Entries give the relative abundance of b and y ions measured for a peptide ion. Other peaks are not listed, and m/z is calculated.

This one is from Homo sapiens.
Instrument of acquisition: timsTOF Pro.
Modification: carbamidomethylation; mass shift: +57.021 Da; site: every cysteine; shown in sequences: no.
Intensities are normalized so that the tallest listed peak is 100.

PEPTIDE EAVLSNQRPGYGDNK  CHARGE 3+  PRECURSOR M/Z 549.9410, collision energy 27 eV
300.155  37 b3
376.183  6 y3
517.754  100 y9++
574.776  59 y10++
618.292  69 y11++
674.834  52 y12++
724.368  76 y13++
750.342  54 y7
751.355  33 b14++
759.887  39 y14++
1034.501  38 y9

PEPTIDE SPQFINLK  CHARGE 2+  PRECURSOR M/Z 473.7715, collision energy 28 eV
313.151  81 b3
374.240  83 y3
460.219  78 b4
487.324  82 y4
573.303  59 b5
634.392  100 y5
687.346  24 b6
762.451  75 y6
859.504  62 y7

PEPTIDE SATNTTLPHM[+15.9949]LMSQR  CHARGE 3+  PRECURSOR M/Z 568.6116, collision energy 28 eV
390.210  84 y3
615.310  92 y10++
634.334  100 y5
665.834  25 y11++
722.855  36 y12++
773.379  80 y13++
781.370  39 y6
1015.481  49 y8

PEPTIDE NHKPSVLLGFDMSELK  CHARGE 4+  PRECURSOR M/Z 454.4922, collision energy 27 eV
252.109  11 b2
260.197  82 y2
389.239  100 y3
476.271  94 y4
564.289  46 b5
607.312  67 y5
722.339  46 y6
776.441  66 b7

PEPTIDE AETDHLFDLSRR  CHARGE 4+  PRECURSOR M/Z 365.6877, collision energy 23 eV
331.220  100 y2
397.219  65 y6++
418.252  61 y3
453.761  90 y7++
579.804  46 y9++
630.328  22 y10++
646.363  39 y5
906.516  53 y7

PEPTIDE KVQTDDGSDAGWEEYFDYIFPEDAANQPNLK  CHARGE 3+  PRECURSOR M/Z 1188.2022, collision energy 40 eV
457.277  44 b4
471.293  37 y4
509.228  54 b10++
598.799  79 y11++
687.331  100 b6
946.411  25 b9
972.400  53 b17++
1110.474  39 b19++
1196.591  63 y11
1456.743  47 y13

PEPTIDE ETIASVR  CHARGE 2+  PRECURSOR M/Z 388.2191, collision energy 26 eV
231.098  42 b2
274.187  51 y2
344.182  44 b3
361.219  48 y3
415.219  34 b4
432.257  100 y4
502.251  49 b5
545.341  59 y5
646.388  16 y6

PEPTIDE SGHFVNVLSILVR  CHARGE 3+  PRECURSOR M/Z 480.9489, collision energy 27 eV
274.187  12 y2
282.120  29 b3
321.653  6 b6++
371.188  13 b7++
387.271  31 y3
429.188  19 b4
471.246  10 b9++
500.355  19 y4
528.257  19 b5
587.388  100 y5
642.299  17 b6
700.472  20 y6
741.368  28 b7
799.540  12 y7
854.452  7 b8

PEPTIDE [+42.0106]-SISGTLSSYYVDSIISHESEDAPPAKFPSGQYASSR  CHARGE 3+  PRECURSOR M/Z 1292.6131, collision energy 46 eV
243.134  9 b2
330.166  100 b3
488.235  48 b5
601.319  75 b6
746.881  96 y14++
775.383  41 b8
782.399  70 y15++
855.396  39 y8
952.448  64 y9
1081.001  77 y20++

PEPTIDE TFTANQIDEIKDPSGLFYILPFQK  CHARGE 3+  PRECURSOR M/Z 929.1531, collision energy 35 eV
249.123  9 b2
275.171  10 y2
350.171  17 b3
373.234  10 y6++
421.208  22 b4
422.240  9 y3
519.293  100 y4
528.300  11 y8++
535.251  10 b5
613.353  11 y10++
631.325  14 b11++
632.377  64 y5
663.310  26 b6
688.838  17 b12++
705.395  25 y12++
737.365  13 b13++
745.461  21 y6
762.909  18 y13++
776.394  9 b7
809.391  17 b15++
826.956  27 y14++
865.933  39 b16++
883.498  18 y15++
891.421  12 b8
908.524  17 y7
939.468  28 b17++
948.019  9 y16++
1005.533  11 y17++
1020.463  2 b9
1020.999  17 b18++
1055.592  25 y8
1062.075  8 y18++
1077.541  10 b19++
1126.104  14 y19++
1133.547  6 b10
1134.083  13 b20++
1168.677  8 y9
1183.126  9 y20++
1218.644  13 y21++
1225.698  3 y10
1256.144  3 b22++
1269.168  10 y22++
1376.669  4 b12
1409.783  7 y12

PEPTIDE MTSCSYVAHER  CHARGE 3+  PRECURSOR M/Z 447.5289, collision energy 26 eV
233.095  26 b2
304.162  21 y2
306.167  40 y5++
431.214  38 y7++
441.220  34 y3
480.158  20 b4
511.230  53 y8++
512.258  100 y4
554.746  72 y9++
605.269  32 y10++
611.326  34 y5
774.389  90 y6
861.421  99 y7
1021.452  27 y8
1108.484  16 y9

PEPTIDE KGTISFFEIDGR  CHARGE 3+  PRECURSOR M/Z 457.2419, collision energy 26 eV
232.140  67 y2
347.167  100 y3
400.255  6 b4
460.251  89 y4
487.287  71 b5
512.279  35 b9++
589.294  60 y5
634.356  78 b6
736.362  37 y6
781.424  58 b7
883.431  31 y7
910.467  33 b8
970.463  44 y8